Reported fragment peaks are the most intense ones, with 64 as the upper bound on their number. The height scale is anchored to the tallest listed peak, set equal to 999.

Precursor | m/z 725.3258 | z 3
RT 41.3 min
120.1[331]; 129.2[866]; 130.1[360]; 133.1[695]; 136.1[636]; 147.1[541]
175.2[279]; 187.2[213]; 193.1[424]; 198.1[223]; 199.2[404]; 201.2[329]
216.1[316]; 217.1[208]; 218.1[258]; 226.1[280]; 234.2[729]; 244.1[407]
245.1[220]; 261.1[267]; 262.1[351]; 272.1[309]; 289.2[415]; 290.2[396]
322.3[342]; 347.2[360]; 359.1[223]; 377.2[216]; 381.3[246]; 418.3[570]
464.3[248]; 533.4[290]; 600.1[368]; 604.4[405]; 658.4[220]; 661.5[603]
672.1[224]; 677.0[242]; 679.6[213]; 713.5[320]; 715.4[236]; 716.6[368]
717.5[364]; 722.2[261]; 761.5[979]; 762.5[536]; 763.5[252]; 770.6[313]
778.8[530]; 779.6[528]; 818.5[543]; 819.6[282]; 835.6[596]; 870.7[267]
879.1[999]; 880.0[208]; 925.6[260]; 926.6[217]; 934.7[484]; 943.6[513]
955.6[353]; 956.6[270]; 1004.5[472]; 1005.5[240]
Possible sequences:
1) AGC(cam)ESLNEDNEHTLADALSK (0.99)
PTMs: carbamidomethylation on C3; Chemical formula: C87H140N26O37S; Calculated mass: 2172.9593 Da; Error: -1.7 ppm; Protein: Thioredoxin-like protein 1 (A0A913XDP0); Taxon: Exaiptasia diaphana; Neutral mass: 2172.956 Da; Stretches of unproven order: A1-C3, E4-S5, E8-D9, N10-E11
Explained peaks: 129.2 -> b2 or y1-H2O; 147.1 -> y1; 234.2 -> y2; 261.1 -> a3; 289.2 -> b3; 347.2 -> y3; 418.3 -> y4; 533.4 -> y5; 600.1 -> y11^2; 604.4 -> y6; 717.5 -> y7; 722.2 -> y13^2; 778.8 -> y14^2; 818.5 -> y8; 819.6 -> y8 M+1; 835.6 -> y15^2; 879.1 -> y16^2 or b16^2; 943.6 -> y17^2; 955.6 -> y9; 956.6 -> y9 M+1

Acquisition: Material from Exaiptasia diaphana was analysed. Conditions of this sample: material: host tissue fraction (symbionts removed). The proteins underwent trypsin digestion. Acquired on Orbitrap Fusion Lumos with HCD. Fragment tolerance: 0.5 m/z.